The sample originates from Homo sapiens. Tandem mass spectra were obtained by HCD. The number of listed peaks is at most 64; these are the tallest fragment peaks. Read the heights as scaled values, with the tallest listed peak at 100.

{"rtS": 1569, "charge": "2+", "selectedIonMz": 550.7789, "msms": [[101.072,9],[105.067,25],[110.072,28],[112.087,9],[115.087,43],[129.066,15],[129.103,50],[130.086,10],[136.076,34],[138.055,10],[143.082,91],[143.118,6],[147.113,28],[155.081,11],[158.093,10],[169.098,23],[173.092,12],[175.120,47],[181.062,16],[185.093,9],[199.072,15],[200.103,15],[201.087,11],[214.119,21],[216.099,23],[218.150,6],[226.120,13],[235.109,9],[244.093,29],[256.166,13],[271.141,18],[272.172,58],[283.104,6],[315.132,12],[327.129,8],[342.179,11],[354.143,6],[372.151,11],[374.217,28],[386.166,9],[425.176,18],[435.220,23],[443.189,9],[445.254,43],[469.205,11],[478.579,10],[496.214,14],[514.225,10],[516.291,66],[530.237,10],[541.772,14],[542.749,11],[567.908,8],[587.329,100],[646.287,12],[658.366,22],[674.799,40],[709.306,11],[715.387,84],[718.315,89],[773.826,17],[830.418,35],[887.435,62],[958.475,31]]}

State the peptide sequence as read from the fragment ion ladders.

Charge 2+ and m/z 550.7789 put the neutral mass of the precursor at 1099.543 Da.

y-ion series, C-terminus onward, starting at 19.018 (water plus a proton):
y1 175.120: +156.102 = R
y(n) 374.217: +199.097 = a mass that would fit A + Q
y(n) 445.254: +71.037 = A
y(n) 516.291: +71.037 = A
y(n) 587.329: +71.038 = A
y(n) 658.366: +71.037 = A
y(n) 715.387: +57.021 = G
y(n) 830.418: +115.031 = D
y(n) 887.435: +57.017 = G
y(n) 958.475: +71.040 = A
Last y -> MH+ (whole peptide): 142.08 = a mass that would fit A + A

We read the b series from the N-terminus, starting from a proton (1.007):
b2 143.082: +142.075 = a mass that would fit A + A
b3 214.119: +71.037 = A
b4 271.141: +57.022 = G
b5 386.166: +115.025 = D
b6 443.189: +57.023 = G
b7 514.225: +71.036 = A

These singly charged ions give only part of the sequence: [gap 142.075]AGDGAAAA[gap 199.097]R.

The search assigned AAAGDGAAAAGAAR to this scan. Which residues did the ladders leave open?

AA accounts for the 142.075 gap (calc. 142.074).
GAA accounts for the 199.097 gap (calc. 199.096).
Calculated mass 1099.537 Da; observed 1099.543 Da.

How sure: 0.99
Peak assignments: y7 = 587.329, b2 = 143.082, y9 = 715.387, y6 = 516.291, y11 = 887.435, y1 = 175.120, a2 = 115.087, y5 = 445.254, y10 = 830.418, y12 = 958.475, int(AGD) = 244.093, y4 = 374.217, y11-H2O++ = 435.220, y8 = 658.366, b3 = 214.119, b6-H2O = 425.176, b4 = 271.141, int(AAG) = 200.103, int(AG) = 129.066, prec-H2O++ = 541.772, b7-H2O = 496.214, int(AAGD) = 315.132, b7 = 514.225, y1-NH3 = 158.093, b5 = 386.166, b6 = 443.189, immonium R-NH3 = 112.087, int(AG-CO) = 101.072